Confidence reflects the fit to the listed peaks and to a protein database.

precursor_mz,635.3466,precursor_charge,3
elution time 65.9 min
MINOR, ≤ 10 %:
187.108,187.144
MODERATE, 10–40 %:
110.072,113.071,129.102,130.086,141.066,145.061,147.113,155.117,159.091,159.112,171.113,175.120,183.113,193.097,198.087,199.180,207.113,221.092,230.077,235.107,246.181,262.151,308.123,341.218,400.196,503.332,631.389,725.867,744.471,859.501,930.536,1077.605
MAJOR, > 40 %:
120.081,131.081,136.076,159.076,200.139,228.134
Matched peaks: 175.120: y1 +R, 503.332: y4 +SIK, 631.389: y5 +Q, 744.471: y6 +I, 859.501: y7 +D, 930.536: y8 +A, 1077.605: y9 +F, 725.867: y14^2, 228.134: b2 +NI, 341.218: b3 +L, 200.139: a2, 120.081: imm F
Peptide: NILLGGSGDFADIQSIKR
Certainty: high, 99%
Runners-up: none close
Mods: none | Molecular formula: C83H138N24O27 | Precursor error: +0.9 ppm | Matched intensity: 37% | Bond coverage: 10 of 17 | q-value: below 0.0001 | Protein match: Proteasome subunit beta type-4 (Prosbeta7, Q9VNA5) | Location: 97-114 | Taxon: Drosophila melanogaster | Neutral mass: 1903.018 Da | Order not fixed by the main ion series: N1-I2, G5-D9, S15-K17

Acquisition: Organism of origin: Drosophila melanogaster. Protein cleavage by trypsin. Instrument: Q Exactive, HCD.